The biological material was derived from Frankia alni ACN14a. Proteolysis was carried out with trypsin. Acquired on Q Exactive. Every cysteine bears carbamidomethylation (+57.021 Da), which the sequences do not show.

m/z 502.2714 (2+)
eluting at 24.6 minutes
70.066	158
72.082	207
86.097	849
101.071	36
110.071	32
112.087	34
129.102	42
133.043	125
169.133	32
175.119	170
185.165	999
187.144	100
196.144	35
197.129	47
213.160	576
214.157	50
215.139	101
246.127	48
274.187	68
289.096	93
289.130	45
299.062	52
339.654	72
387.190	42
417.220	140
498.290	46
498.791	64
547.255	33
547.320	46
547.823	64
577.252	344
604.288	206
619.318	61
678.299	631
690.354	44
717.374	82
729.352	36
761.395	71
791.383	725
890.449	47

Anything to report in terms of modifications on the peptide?
Nope.

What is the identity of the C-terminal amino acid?
Arginine, i.e. R.

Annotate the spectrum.
72.082 [imm V], 86.097 [imm L/I], 112.087 [imm R-NH3], 133.043 [imm C(cam)], 175.119 [y1], 185.165 [a2], 187.144 [int. IT-CO], 197.129 [int. IT-H2O], 213.160 [b2], 215.139 [int. IT], 289.130 [y5(2+)], 339.654 [y6(2+)], 387.190 [y7-H2O(2+)], 417.220 [y4], 577.252 [y5], 678.299 [y6], 791.383 [y7], 890.449 [y8]

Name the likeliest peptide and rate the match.
LVITCGNAR (0.99)

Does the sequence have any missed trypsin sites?
Missed sites: 0.

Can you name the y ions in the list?
y1, y4, y5, y6, y7 and y8.